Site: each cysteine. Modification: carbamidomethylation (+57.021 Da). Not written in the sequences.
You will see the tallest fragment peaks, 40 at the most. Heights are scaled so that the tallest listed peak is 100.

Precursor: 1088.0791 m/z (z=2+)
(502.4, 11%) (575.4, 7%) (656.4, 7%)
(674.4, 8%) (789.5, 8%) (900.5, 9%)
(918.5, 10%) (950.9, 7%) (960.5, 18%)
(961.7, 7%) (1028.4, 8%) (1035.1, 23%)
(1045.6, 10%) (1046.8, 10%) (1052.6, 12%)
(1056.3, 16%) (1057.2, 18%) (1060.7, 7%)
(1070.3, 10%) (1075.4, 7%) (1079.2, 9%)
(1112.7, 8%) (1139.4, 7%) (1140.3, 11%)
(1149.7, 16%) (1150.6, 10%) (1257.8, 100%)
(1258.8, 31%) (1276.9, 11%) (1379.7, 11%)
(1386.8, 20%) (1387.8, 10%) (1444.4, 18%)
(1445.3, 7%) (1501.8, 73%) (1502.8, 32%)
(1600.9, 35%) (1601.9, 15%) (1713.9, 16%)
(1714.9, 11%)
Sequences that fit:
1) FQSVLVDEPTVEDTITILR [highly likely]
Explained intensity: 67%; Bonds covered: 8 of 18; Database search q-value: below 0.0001; Source protein: Chaperone protein ClpB (clpB, A0ABT5UIP6); Position in protein: 338-356; Neutral mass: 2174.144 Da; Residues whose order the peaks leave open: F1-Q2, S3-V4, P9-V11, E12-I15, T16-R19
Interpreted peaks:
- y4, 502.4
- b5, 575.4
- b6-H2O, 656.4
- b6, 674.4
- b7, 789.5
- b8-H2O, 900.5
- b8, 918.5
- y17(2+), 950.9
- y8, 960.5
- y8+i, 961.7
- parent-H2O(2+), 1079.2
- y11, 1257.8
- y11+i, 1258.8
- y12, 1386.8
- y12+i, 1387.8
- y13, 1501.8
- y13+i, 1502.8
- y14, 1600.9
- y14+i, 1601.9
- y15, 1713.9
- y15+i, 1714.9

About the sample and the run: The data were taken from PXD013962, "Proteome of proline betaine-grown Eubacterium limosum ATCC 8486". Material from Eubacterium limosum was analysed. Sample conditions: strain: ATCC 8486; material: cells; medium: defined medium with 50 mM proline betaine; treatment: growth substrate proline betaine. Proteins were proteolysed with trypsin. The experiment used Orbitrap Fusion as its mass spectrometer. Fragment masses are of low resolution, good to about 0.5 m/z.